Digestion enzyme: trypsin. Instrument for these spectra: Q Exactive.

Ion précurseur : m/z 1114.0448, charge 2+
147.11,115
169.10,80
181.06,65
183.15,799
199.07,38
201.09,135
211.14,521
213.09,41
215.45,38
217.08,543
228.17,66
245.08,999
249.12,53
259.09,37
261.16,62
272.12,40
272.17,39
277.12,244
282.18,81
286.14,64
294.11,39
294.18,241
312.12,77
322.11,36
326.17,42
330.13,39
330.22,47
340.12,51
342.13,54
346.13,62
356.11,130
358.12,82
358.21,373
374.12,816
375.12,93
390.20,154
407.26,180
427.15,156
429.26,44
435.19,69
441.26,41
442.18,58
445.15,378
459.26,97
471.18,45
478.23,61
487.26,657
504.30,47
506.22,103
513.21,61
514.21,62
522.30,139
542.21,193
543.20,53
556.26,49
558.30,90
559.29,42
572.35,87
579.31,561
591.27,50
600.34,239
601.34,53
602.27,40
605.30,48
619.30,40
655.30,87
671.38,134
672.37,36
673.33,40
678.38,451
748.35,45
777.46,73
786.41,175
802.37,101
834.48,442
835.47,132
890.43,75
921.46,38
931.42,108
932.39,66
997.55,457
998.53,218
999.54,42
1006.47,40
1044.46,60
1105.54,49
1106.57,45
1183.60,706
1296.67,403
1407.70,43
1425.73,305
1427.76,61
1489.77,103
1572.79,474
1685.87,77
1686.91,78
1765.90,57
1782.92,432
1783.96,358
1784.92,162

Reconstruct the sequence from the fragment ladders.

For the precursor at m/z 1114.0448 in charge state 2+, the neutral mass is 2226.075 Da.

y ions in order from the C-terminus, measured from water plus a proton (19.018):
y1 147.11: +128.09 = K
y2 294.18: +147.07 = F
y3 407.26: +113.08 = L/I
y4 522.30: +115.04 = D
y5 579.31: +57.01 = G
y6 678.38: +99.07 = V
y7 777.46: +99.08 = V
y8 834.48: +57.02 = G
y9 997.55: +163.07 = Y
y11 1183.60: +186.05 = a gap consistent with A + D, or E + G
y12 1296.67: +113.07 = L/I
y14 1572.79: +276.12 = a gap consistent with E + F
y15 1685.87: +113.08 = L/I
y16 1782.92: +97.05 = P
Interval from the last y ion to the full peptide (MH+): 444.16 = a stretch that the mass alone does not identify

b series read N-terminus first; origin at a proton (1.007):
b2 245.08: +244.07 = a gap consistent with D + E, or M(+15.99) + P
b3 374.12: +129.04 = E
b4 445.15: +71.03 = A
b5 542.21: +97.06 = P
b6 655.30: +113.09 = L/I
b7 802.37: +147.07 = F
b8 931.42: +129.05 = E

What the steps support is <gap 244.07>EAPLFEL<gap 186.05>YGVVGDLFK; they leave the rest open. Any L could be I.

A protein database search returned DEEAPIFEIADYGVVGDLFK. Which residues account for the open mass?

244.07 Da is DE, whose residues add up to 244.070.
186.05 Da is AD, whose residues add up to 186.064.
Its calculated mass is 2226.073 Da, and the precursor gives 2226.075.

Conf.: 0.99
Fragment matches: 245.08 (b2) | 374.12 (b3) | 183.15 (internal PI-28) | 1183.60 (y11) | 487.26 (internal PIFE) | 579.31 (y5) | 217.08 (a2) | 211.14 (internal PI) | 1572.79 (y14) | 997.55 (y9) | 678.38 (y6) | 834.48 (y8) | 1782.92 (y16) | 1296.67 (y12) | 445.15 (b4) | 358.21 (internal PIF) | 1425.73 (y13) | 277.12 (internal FE) | 294.18 (y2) | 600.34 (internal PIFEI) | 542.21 (b5) | 407.26 (y3) | 427.15 (b4-18) | 390.20 (internal IFE) | 522.30 (y4) | 201.09 (internal EA) | 671.38 (internal PIFEIA) | 356.11 (b3-18) | 147.11 (y1) | 931.42 (b8) | 802.37 (b7) | 655.30 (b6) | 282.18 (internal API) | 169.10 (internal AP) | 1685.87 (y15) | 312.12 (internal EEA-18) | 777.46 (y7) | 435.19 (internal DYGV) | 346.13 (a3) | 261.16 (internal IF) | 514.21 (a5) | 1765.90 (y16-17) | 249.12 (internal FE-28) | 1105.54 (precursor-17^2) | 1407.70 (y13-18) | 272.12 (internal VGD) | 330.13 (internal EEA) | 259.09 (internal EE)